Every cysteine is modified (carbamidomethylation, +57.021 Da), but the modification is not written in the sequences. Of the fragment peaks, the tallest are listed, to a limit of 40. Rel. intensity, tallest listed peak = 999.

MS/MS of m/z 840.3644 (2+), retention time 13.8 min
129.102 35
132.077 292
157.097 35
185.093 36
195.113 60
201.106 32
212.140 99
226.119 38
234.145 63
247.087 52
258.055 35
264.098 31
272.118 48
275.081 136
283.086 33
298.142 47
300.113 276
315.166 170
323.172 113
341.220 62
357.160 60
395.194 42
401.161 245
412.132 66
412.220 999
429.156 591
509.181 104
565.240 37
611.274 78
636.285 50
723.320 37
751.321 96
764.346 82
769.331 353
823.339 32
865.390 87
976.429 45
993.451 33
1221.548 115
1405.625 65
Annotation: y2 (234.15) | y5 (565.24) | y6 (636.29) | y8 (764.35) | y9 (865.39) | y10 (993.45) | y12 (1221.55) | y12++ (611.27) | y14 (1405.63) | b2 (275.08) | y1-H2O (129.10) | y10-NH3 (976.43) | b2-NH3 (258.06) | a2 (247.09)
Best candidate: NCPSPMQTGAATDDSK
Est. probability: 99%
Lower-ranked matches: nothing close
PTMs: only the fixed ones; Error: +12.8 ppm; Share of listed intensity explained: 19%; Source protein: ELAV-like protein (ELAVL4, A0ABI8AGD6); Position in protein: 66-81

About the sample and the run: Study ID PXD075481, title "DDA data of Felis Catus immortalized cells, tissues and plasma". Source organism: Felis catus. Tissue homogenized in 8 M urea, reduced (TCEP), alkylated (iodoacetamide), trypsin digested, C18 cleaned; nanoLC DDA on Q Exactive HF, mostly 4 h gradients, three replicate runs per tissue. The sample: material: brain tissue; health: healthy. The peptides come from proteins digested with trypsin. Run on Q Exactive HF, fragmented with HCD.